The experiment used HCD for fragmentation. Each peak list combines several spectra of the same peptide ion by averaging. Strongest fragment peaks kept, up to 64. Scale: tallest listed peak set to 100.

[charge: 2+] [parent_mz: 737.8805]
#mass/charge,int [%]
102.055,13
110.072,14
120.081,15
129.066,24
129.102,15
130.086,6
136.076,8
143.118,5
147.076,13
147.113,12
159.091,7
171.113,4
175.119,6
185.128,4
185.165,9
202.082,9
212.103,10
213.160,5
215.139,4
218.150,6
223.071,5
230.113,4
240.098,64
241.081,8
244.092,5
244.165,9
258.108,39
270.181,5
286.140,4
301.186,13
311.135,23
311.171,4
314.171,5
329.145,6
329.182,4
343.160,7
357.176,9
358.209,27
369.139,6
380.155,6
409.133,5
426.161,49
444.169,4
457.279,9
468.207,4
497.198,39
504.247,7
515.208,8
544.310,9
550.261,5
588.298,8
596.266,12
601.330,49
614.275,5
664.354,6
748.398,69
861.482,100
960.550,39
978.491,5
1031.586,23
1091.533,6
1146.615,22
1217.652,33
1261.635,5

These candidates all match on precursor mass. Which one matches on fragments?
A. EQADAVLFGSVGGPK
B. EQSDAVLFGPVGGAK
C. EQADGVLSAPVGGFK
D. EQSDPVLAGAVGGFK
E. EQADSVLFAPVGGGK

Final answer: A, EQADAVLFGSVGGPK. The number of matched b and y ions is 18 for A, 4 for B, 7 for C, 3 for D and 7 for E.

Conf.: 99%
Ion assignments: 147.11: y1; 244.17: y2; 301.19: y3; 358.21: y4; 457.28: y5; 544.31: y6; 601.33: y7; 748.40: y8; 861.48: y9; 960.55: y10; 1031.59: y11; 1146.62: y12; 1217.65: y13; 258.11: b2; 329.15: b3; 444.17: b4; 515.21: b5; 614.28: b6; 129.10: y1-H2O; 130.09: y1-NH3; 664.35: y14-H2O++; 240.10: b2-H2O; 241.08: b2-NH3; 311.14: b3-H2O; 426.16: b4-H2O; 497.20: b5-H2O; 596.27: b6-H2O; 102.06: a1; 230.11: a2; 143.12: internal-AV-CO; 171.11: internal-AV; 185.17: internal-VL-CO; 212.10: internal-GGP; 213.16: internal-VL; 286.14: internal-DAV; 311.17: internal-VGGP; 357.18: internal-ADAV; 120.08: imm(F)